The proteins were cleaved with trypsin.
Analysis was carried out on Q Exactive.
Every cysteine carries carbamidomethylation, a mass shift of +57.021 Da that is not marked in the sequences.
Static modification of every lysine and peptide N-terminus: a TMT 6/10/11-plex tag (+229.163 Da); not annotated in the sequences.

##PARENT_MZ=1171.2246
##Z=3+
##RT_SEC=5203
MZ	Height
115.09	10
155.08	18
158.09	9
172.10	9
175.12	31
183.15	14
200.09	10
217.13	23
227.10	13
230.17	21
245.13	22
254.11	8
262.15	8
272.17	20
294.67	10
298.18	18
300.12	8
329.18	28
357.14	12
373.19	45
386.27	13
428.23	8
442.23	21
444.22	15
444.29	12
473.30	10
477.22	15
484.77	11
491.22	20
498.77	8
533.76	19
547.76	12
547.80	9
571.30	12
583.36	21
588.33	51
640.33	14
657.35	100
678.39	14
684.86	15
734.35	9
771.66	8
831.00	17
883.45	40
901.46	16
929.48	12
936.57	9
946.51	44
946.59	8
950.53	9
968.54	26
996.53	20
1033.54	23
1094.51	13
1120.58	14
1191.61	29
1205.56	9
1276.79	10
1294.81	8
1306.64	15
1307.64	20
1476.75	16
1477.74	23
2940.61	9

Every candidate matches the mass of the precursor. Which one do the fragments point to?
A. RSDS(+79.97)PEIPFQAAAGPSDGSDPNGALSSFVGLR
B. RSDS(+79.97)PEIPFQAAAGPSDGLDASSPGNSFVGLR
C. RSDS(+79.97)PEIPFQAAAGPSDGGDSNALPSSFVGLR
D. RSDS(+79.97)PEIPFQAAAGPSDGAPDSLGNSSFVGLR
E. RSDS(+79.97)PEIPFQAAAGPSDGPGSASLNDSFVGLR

B, i.e. RSDS(+79.97)PEIPFQAAAGPSDGLDASSPGNSFVGLR. Matches (b and y ions) = 11 for A, 16 for B, 11 for C, 11 for D and 11 for E.

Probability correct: 0.99
Peak identities: 155.08 (internal GP), 158.09 (y(1)-NH3), 175.12 (y(1)), 217.13 (internal PF-CO), 227.10 (internal PE), 230.17 (tag ion), 245.13 (internal PF), 294.67 (b(3)²⁺), 300.12 (internal PSD), 329.18 (b(4)-H3PO4²⁺), 357.14 (internal GPSD), 373.19 (internal PFQ), 386.27 (b(1)), 442.23 (b(6)-H3PO4²⁺), 444.22 (internal PFQA), 444.29 (y(4)), 473.30 (b(2)), 491.22 (b(6)²⁺), 498.77 (b(7)-H3PO4²⁺), 547.76 (b(7)²⁺), 571.30 (b(3)-NH3), 588.33 (b(3)), 657.35 (b(4)-H3PO4), 678.39 (y(6)), 684.86 (b(10)-H3PO4²⁺), 883.45 (b(6)-H3PO4), 929.48 (y(9)-NH3), 946.51 (y(9)), 996.53 (b(7)-H3PO4), 1033.54 (y(10)), 1094.51 (b(7)), 1120.58 (y(11)), 1191.61 (y(12)), 1306.64 (y(13)), 1307.64 (y(13)+i), 1476.75 (y(15)), 1477.74 (y(15)+i)